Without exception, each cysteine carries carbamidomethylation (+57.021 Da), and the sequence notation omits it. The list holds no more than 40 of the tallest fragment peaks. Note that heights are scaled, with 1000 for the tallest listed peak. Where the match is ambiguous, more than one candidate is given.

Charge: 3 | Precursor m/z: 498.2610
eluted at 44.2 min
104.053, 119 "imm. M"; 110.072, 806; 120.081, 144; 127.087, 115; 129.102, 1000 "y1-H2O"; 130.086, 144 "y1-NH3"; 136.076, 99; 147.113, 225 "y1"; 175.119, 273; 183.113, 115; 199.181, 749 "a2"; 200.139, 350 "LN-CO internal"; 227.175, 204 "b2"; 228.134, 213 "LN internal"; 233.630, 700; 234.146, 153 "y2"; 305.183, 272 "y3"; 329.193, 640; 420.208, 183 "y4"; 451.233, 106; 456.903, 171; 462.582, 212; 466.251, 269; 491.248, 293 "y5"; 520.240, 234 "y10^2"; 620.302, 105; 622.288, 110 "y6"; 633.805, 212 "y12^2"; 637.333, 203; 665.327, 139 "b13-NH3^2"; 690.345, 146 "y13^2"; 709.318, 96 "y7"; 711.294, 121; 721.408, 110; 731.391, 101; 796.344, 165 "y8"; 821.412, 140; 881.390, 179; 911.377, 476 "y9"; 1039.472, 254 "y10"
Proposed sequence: LLNLKDSSMADASK
Certainty: 0.99
Calculated monoisotopic mass: 1491.7603 Da
Precursor mass error: +0.6 ppm
Intensity explained: 55%
Bond coverage: 12 of 13
Source protein: Paired amphipathic helix protein Sin3a (SIN3A, Q96ST3)
Location: 444-457
Protein's organism: Homo sapiens
Order not shown by the fragments: N3-L4

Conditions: This sample is of Homo sapiens origin. Recorded for this sample: material: peripheral blood mononuclear cells; treatment: inflammatory stimulation plus dexamethasone; extract: nuclear proteins; method: Q Exactive LC-MS/MS. Proteins were digested with trypsin. How were the ions fragmented? By HCD.